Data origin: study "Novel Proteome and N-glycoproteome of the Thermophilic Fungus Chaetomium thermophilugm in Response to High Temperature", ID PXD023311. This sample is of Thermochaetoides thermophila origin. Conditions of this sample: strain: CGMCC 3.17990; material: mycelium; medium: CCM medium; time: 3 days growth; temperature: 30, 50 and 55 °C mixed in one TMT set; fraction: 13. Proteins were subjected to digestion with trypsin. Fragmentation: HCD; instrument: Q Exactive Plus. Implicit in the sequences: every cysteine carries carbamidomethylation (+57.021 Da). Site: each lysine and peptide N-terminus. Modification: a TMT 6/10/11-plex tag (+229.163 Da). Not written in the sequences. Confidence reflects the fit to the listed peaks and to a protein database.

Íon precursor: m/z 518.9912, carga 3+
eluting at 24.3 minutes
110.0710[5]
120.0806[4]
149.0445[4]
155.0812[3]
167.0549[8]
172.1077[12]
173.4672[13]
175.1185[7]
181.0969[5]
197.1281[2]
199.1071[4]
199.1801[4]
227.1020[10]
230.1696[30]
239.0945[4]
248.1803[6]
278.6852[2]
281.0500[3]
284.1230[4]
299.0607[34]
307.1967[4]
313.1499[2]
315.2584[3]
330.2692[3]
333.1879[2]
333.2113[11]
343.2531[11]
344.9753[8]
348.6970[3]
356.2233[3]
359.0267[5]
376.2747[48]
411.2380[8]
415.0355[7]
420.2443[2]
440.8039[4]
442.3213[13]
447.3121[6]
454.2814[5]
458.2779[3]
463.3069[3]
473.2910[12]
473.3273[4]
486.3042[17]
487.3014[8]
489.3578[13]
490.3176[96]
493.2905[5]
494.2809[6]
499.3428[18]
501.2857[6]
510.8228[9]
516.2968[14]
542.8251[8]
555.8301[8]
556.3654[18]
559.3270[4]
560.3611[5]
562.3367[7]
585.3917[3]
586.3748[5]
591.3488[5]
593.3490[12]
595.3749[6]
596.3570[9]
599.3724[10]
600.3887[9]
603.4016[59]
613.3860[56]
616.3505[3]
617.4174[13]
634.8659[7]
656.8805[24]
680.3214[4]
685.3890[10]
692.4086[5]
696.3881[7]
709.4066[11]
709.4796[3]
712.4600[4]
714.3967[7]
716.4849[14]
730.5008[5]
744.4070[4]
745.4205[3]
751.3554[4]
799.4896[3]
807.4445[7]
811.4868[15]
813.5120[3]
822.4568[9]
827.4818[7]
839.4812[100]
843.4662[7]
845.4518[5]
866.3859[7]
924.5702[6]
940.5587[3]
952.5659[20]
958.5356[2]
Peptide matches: {"IVNGPEILNK": "99%"}
Calculated mass: 1553.9547 Da
Error: -1.9 ppm
Peaks accounted for: int(GP) at 155.08, int(PE-CO) at 199.11, int(PE) at 227.10, cleaved tag at 230.17, int(GPE) at 284.12, a1 at 315.26, b1 at 343.25, y1 at 376.27, b2 at 442.32, y2-NH3 at 473.29, y2 at 490.32, b3 at 556.37, y3-H2O at 585.39, y3-NH3 at 586.37, b4-H2O at 595.37, b4-NH3 at 596.36, y3 at 603.40, b4 at 613.39, y4 at 716.48, a6 at 811.49, b6-NH3 at 822.46, b6 at 839.48, y6-H2O at 924.57, b7 at 952.57